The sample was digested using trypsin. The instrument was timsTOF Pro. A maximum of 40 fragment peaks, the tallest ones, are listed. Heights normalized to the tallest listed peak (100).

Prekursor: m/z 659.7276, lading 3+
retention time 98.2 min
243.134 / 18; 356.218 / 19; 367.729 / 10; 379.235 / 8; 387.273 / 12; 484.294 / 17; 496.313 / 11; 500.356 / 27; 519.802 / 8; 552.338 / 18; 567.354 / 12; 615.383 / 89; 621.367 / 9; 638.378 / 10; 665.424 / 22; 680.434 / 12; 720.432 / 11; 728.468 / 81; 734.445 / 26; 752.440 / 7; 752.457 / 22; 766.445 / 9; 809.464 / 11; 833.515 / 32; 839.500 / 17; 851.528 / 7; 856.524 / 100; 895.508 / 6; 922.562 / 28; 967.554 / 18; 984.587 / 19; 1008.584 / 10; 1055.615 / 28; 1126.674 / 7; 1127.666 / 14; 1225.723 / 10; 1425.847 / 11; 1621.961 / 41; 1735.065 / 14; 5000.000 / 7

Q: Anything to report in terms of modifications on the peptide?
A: Modifications to report: none.

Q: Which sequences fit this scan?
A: IELPVLSVAAQQIDIVLR (confidence 99%)

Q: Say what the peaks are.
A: 243.13: b2 | 356.22: b3 | 387.27: y3 | 496.31: internal-PVLSV | 500.36: y4 | 519.80: y9-17^2 | 552.34: b5 | 567.35: internal-PVLSVA | 615.38: y5 | 665.42: b6 | 728.47: y6 | 734.45: b7-18 | 752.46: b7 | 833.52: b8-18 | 839.50: y7-17 | 851.53: b8 | 856.52: y7 | 922.56: b9 | 967.55: y8-17 | 984.59: y8 | 1055.62: y9 | 1126.67: y10 | 1225.72: y11 | 1425.85: y13 | 1621.96: y15 | 1735.07: y16

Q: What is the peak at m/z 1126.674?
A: m/z 1126.674 corresponds to y10, i.e. the last 10 residues (AAQQIDIVLR), charge 1+.

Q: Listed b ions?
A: b2, b3, b5, b6, b7, b8 and b9.